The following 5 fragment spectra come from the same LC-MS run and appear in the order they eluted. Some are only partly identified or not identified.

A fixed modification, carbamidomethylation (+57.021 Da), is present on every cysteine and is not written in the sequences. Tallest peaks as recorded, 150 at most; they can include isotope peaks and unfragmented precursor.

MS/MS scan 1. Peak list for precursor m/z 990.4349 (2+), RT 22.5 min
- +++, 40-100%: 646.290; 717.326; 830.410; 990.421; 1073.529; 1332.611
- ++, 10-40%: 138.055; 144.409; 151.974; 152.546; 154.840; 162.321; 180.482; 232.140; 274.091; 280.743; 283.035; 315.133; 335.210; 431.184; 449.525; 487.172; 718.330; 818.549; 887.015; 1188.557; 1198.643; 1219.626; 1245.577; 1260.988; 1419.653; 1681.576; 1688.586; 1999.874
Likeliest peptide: GSQGSGSSSGDSGVIANGQDGR
ID confidence: fairly high
Not ruled out: -
Molecular formula: C74H122N28O36 | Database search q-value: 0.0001 | From protein: H-2 class I histocompatibility antigen, L-D alpha chain-like (LOC115578632, A0A671TLP0)
Peak labels: 717.326 y7 | 830.410 y8 | 1332.611 y14 | 1073.529 y11 | 646.290 y6 | 718.330 y7 isotope | 1419.653 y15 | 232.140 y2 | 1188.557 y12 | 1245.577 y13

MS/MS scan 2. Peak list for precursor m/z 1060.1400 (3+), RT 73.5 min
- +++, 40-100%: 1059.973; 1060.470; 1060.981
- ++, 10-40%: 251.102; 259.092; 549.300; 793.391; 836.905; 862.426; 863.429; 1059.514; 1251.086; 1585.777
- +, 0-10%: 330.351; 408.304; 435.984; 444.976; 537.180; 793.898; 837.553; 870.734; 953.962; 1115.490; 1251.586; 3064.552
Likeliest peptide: ESSSSSNGSFSSQSFSPISTTSHPTDSISSR
ID confidence: low
Not ruled out: -
Peak labels: 862.426 y8 | 793.391 y15^2 | 863.429 y8 isotope | 1585.777 y15 | 836.905 y16^2 | 549.300 y5 | 953.962 y18^2 | 793.898 y15^2 isotope

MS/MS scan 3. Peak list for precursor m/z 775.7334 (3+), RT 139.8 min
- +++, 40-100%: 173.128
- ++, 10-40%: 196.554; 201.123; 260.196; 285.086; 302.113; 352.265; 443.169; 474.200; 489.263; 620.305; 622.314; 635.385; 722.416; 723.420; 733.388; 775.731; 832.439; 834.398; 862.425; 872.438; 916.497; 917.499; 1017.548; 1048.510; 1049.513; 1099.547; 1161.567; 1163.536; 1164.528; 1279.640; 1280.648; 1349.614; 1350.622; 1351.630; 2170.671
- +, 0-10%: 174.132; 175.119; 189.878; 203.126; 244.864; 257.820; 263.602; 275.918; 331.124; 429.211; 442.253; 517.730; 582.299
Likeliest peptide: KFDLSQDVIDFTGHSLALYR
ID confidence: fairly high
Not ruled out: -
Molecular formula: C106H161N27O32 | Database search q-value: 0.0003 | From protein: Rab GDP dissociation inhibitor (GDI2, A0A671WL85)
Peak labels: 916.497 y8 | 1279.640 y11 | 1017.548 y9 | 834.398 b7 | 635.385 y5 | 722.416 y6 | 1161.567 b10 | 775.731 precursor^3 | 917.499 y8 isotope | 1280.648 y11 isotope | 175.119 y1 | 331.124 SQD internal

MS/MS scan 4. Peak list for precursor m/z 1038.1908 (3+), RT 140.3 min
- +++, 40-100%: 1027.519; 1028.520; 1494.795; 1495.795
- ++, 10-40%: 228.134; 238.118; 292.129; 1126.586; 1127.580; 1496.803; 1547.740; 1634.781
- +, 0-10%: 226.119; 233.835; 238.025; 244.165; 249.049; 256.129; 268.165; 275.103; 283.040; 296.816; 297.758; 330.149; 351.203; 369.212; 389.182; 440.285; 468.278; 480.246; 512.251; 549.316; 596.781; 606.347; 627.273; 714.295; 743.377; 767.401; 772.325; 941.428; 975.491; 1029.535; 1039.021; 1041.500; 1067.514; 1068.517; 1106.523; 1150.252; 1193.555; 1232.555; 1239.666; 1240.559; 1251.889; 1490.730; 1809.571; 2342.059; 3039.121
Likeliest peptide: YQPQGSEGASVQVTSVPASLVPYSLSFSAR
ID confidence: fairly high
Not ruled out: -
Molecular formula: C138H214N36O46 | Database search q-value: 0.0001
Peak labels: 1027.519 y9 | 1495.795 y14 isotope | 1494.795 y14 | 1028.520 y9 isotope | 1126.586 y10 | 1496.803 y14 2nd isotope | 292.129 b2 | 238.118 PAS-18 internal | 1127.580 y10 isotope | 228.134 VQ internal | 1232.555 b12 | 767.401 y7 | 369.212 PASL internal | 468.278 PASLV internal | 256.129 PAS internal | 226.119 QP internal | 275.103 b2-17 | 268.165 VPA internal | 772.325 b7-18 | 1239.666 y11 | 389.182 b3

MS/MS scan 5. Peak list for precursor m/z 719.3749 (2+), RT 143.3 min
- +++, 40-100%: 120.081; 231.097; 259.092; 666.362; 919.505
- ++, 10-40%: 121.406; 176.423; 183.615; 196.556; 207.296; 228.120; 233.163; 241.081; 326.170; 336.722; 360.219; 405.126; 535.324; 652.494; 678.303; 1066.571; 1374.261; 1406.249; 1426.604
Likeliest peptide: EEIFGPVMQIFK
ID confidence: fairly high
Not ruled out: -
Molecular formula: C68H104N14O18S | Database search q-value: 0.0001 | From protein: aldehyde dehydrogenase (NAD(+)) (ALDH2, A0A671XID6)
Peak labels: 259.092 b2 | 120.081 immonium F | 231.097 a2 | 919.505 y8 | 666.362 y5 | 1066.571 y9 | 241.081 b2-18 | 535.324 y4

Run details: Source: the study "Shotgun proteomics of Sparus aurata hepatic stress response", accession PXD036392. This one is from Sparus aurata. Label-free shotgun proteomics of gilthead seabream liver to characterise the hepatic stress response. Three separate trials (overcrowding, repeated net handling with air exposure, and hypoxia) each compared a control group with a challenged group in triplicate tanks, with two fish sampled per tank. Experimental condition: material: liver; trial: overcrowding; time: 54 days. For digestion, trypsin was used. The measurements were made on Q Exactive.